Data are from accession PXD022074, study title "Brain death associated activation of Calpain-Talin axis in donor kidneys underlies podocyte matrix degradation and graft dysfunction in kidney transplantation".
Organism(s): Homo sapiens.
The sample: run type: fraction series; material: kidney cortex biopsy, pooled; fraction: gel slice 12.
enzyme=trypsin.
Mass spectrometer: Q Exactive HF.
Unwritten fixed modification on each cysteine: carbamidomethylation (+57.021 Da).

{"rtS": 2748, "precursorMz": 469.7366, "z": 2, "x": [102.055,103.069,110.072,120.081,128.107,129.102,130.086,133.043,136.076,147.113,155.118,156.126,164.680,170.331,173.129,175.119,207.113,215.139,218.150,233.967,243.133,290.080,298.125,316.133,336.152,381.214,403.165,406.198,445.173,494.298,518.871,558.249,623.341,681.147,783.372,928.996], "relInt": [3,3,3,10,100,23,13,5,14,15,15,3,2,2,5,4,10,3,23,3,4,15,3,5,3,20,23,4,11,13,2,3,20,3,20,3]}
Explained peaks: 128.11: a1+; 129.10: y1-H2O+; 218.15: y2+; 403.17: internal CEL; 783.37: y6+; 381.21: y3+; 623.34: y5+; 290.08: internal CE; 147.11: y1+; 136.08: immonium Y; 130.09: y1-NH3+; 494.30: y4+; 445.17: b3+; 316.13: b2+; 133.04: immonium C(cam); 243.13: internal EL; 406.20: internal ELY; 215.14: internal EL-CO; 298.13: b2-H2O+; 102.06: immonium E
Candidates, best first:
- [+42.0106]-LCELYAK: 45%
- [+42.0106]-ICELYAK: 45%
The sequence fits with Ile and with Leu.
Observed mass: 937.459 Da